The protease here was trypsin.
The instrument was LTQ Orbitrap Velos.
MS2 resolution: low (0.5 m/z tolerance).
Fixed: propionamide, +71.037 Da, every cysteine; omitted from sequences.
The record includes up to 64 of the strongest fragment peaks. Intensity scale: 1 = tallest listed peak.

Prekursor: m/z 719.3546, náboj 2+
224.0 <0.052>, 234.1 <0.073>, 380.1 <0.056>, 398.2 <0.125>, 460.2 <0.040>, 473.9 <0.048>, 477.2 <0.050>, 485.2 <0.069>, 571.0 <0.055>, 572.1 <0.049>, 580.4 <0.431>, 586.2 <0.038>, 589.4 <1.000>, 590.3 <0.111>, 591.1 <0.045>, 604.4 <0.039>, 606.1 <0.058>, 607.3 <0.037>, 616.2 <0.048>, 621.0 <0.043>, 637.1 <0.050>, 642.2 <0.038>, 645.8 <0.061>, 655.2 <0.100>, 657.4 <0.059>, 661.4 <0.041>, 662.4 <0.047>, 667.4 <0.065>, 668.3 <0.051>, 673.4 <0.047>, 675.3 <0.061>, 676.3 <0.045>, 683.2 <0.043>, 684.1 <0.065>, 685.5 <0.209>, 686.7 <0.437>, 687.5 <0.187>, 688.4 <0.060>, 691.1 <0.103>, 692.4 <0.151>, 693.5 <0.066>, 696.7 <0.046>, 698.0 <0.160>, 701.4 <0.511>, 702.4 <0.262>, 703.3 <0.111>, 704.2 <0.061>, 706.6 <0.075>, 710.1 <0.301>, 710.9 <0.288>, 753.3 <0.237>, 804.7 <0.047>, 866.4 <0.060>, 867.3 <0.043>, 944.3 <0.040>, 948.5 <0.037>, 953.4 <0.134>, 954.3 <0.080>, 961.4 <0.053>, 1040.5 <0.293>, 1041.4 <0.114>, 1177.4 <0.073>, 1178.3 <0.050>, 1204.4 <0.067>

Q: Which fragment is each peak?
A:
- y2+ +SK, 234.1
- y5+ +EQD, 606.1
- y6+ +F, 753.3
- y7+ +I, 866.4
- y8+ +S, 953.4
- y9+ +S, 1040.5
- y10+ +H, 1177.4
- y10++, 589.4
- y11++ +L, 645.8
- b3+ +FLH, 398.2
- b4+ +S, 485.2
- b6+ +SI, 685.5
- b8+ +FE, 961.4
- b10+ +QD, 1204.4
- y4-NH3+, 460.2
- y10-H2O++, 580.4
- b3-H2O+, 380.1
- b6-H2O+, 667.4
- p-H2O++, 710.1
- y8+ isotope, 954.3
- y9+ isotope, 1041.4
- y10+ isotope, 1178.3

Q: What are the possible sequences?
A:
1. FLHSSIFEQDSK | 99%

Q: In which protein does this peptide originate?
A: Msx2-interacting protein (Spen, Q62504), residues 1545 to 1556.

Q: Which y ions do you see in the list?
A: y2, y5, y6, y7, y8, y9, y10 and y11.

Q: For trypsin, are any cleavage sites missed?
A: No missed cleavages.